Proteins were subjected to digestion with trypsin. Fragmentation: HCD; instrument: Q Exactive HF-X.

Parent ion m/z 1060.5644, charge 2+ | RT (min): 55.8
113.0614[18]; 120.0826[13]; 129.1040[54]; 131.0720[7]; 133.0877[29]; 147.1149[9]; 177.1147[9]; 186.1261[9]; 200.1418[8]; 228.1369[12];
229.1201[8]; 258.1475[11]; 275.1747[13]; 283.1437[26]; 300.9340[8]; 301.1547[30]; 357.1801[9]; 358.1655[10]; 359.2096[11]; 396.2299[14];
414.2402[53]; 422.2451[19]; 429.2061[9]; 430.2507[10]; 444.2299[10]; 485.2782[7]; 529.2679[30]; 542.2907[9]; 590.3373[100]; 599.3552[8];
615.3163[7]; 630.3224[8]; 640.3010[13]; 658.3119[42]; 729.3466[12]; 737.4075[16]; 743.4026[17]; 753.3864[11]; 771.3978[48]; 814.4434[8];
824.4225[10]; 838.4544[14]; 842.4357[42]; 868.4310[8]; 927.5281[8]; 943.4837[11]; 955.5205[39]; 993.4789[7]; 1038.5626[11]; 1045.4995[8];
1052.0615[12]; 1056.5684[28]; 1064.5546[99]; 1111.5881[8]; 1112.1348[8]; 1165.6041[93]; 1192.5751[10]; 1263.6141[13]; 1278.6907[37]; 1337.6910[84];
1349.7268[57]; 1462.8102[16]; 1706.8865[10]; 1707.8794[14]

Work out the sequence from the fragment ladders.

The precursor appears at m/z 1060.5644 with charge 2+; its neutral mass is 2119.114 Da.

From a start of water plus a proton (19.018), the y ions read from the C-terminal end:
y1 147.1149: +128.0971 = K
y2 275.1747: +128.0598 = Q
y3 422.2451: +147.0704 = F
y5 590.3373: +168.0922 = perhaps A + P (order unknown)
y6 737.4075: +147.0702 = F
y7 838.4544: +101.0469 = T
y9 1064.5546: +226.1002 = perhaps E + P (order unknown)
y10 1165.6041: +101.0495 = T
y11 1278.6907: +113.0866 = L/I
y12 1349.7268: +71.0361 = A
y13 1462.8102: +113.0834 = L/I
y15 1706.8865: +244.0763 = perhaps D + E, or M(+15.99) + P (order unknown)
Delta mass, final y ion to intact peptide (MH+): 413.24 = a gap, left open

The b series goes from the N-terminus, and its starting value is a proton (1.007):
b(n) 301.1547: +300.1474 = a gap, left open
b(n) 414.2402: +113.0855 = L/I
b(n) 529.2679: +115.0277 = D
b(n) 658.3119: +129.0440 = E
b(n) 771.3978: +113.0859 = L/I
b(n) 842.4357: +71.0379 = A
b(n) 955.5205: +113.0848 = L/I
b(n) 1056.5684: +101.0479 = T

Together the steps give <300.1474>LDELALT<226.1002>TF<168.0922>FQK, with each open stretch written as its mass. L is written for L/I.

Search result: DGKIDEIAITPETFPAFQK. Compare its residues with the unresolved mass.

DGK weighs 300.143, for the gap of 300.1474.
PE weighs 226.095, for the gap of 226.1002.
PA weighs 168.090, for the gap of 168.0922.
Its calculated mass is 2119.084 Da, and the precursor gives 2119.114.

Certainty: 0.99
Annotation:
147.11: y1
275.17: y2
422.25: y3
590.34: y5
737.41: y6
838.45: y7
1064.55: y9
1165.60: y10
1278.69: y11
1349.73: y12
1462.81: y13
1706.89: y15
301.15: b3
414.24: b4
529.27: b5
658.31: b6
771.40: b7
842.44: b8
955.52: b9
1056.57: b10
129.10: y1-18
258.15: y2-17
283.14: b3-18
396.23: b4-18
640.30: b6-18
753.39: b7-18
824.42: b8-18
1038.56: b10-18
743.40: a7
814.44: a8
927.53: a9
186.13: int(GK)
229.12: int(ID)
358.17: int(IDE)
429.21: int(DEIA)
444.23: int(PAFQ)
120.08: imm(F)
1707.88: y15 M+1